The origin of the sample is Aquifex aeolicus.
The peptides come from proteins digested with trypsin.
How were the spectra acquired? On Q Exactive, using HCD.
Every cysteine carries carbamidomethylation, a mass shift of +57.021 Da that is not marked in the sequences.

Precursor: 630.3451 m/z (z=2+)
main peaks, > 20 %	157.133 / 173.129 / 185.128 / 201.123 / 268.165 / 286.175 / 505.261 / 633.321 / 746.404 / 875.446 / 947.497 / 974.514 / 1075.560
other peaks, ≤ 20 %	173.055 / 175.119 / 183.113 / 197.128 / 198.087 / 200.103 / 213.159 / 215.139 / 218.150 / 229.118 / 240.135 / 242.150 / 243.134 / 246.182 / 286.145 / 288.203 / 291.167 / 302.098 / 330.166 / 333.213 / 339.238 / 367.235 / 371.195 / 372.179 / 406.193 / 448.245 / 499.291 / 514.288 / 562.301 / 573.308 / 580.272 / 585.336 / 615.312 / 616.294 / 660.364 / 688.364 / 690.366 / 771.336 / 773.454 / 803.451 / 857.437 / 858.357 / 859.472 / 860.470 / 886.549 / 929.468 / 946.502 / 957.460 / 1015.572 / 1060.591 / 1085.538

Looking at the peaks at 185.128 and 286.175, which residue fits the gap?
The spacing of 101.047 matches threonine (T), whose residue mass is 101.048.

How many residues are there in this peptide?
It has 12 residues.

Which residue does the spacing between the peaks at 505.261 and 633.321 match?
The separation is 128.060, consistent with glutamine (Q) at residue mass 128.059.

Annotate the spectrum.
246.182 y2 +VK
333.213 y3 +S
448.245 y4 +D
505.261 y5 +G
633.321 y6 +Q
746.404 y7 +I
875.446 y8 +E
974.514 y9 +V
1075.560 y10 +T
185.128 b2 +AL
286.175 b3 +T
514.288 b5 +VE
615.312 y6-H2O
616.294 y6-NH3
857.437 y8-H2O
268.165 b3-H2O
367.235 b4-H2O
157.133 a2
173.055 GD internal
173.129 TV-CO internal
183.113 TV-H2O internal
197.128 LT-H2O internal
201.123 TV internal
215.139 LT internal
229.118 VE internal
242.150 IQ internal
243.134 EI internal
330.166 TVE internal
371.195 EIQ internal

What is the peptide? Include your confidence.
ALTVEIQGDSVK
Certainty: 0.99